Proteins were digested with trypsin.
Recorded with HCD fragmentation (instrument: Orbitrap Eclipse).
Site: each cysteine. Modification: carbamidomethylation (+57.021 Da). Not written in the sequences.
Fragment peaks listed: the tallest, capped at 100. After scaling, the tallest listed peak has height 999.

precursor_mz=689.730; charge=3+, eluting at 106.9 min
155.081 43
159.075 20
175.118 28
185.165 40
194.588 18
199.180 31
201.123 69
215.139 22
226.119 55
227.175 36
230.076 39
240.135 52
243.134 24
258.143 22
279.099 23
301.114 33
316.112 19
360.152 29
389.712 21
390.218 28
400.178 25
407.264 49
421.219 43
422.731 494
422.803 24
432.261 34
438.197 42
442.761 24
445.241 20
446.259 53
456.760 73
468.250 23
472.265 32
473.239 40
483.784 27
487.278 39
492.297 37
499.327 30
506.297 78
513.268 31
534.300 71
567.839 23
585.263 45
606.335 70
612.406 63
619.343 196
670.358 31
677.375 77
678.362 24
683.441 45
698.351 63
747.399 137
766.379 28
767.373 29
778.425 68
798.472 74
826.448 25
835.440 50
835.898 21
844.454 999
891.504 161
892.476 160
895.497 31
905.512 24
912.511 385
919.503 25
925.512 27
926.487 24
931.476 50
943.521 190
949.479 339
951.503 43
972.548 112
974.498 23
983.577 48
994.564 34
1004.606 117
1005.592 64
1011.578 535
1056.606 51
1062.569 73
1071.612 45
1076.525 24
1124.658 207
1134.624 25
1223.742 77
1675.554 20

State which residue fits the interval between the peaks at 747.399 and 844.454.
Subtraction gives 97.055, which matches the residue mass of proline (P) (97.053).

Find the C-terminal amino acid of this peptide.
K, lysine.

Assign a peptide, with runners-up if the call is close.
KGTVLLADNVIVPGAPDFLK [secure]

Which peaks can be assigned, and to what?
407.264 (y3); 619.343 (y5); 747.399 (y7); 844.454 (y8); 422.731 (y8 2+); 943.521 (y9); 472.265 (y9 2+); 1056.606 (y10); 499.327 (b5); 612.406 (b6); 683.441 (b7); 798.472 (b8); 912.511 (b9); 456.760 (b9 2+); 1011.578 (b10); 506.297 (b10 2+); 1124.658 (b11); 1223.742 (b12); 826.448 (y8-H2O); 925.512 (y9-H2O); 926.487 (y9-NH3); 155.081 (int(PG)); 159.075 (int(GT)); 199.180 (int(LL-CO)); 201.123 (int(TV)); 226.119 (int(PGA)); 227.175 (int(LL)); 230.076 (int(DN)); 240.135 (int(GTV-H2O)); 258.143 (int(GTV)); 301.114 (int(ADN)); 360.152 (int(PDF)); 438.197 (int(PGAPD)); 473.239 (int(PDFL)); 585.263 (int(PGAPDF))

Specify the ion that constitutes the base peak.
m/z 844.454 is assigned as y8, that is, the last 8 residues (PGAPDFLK), charge 1+.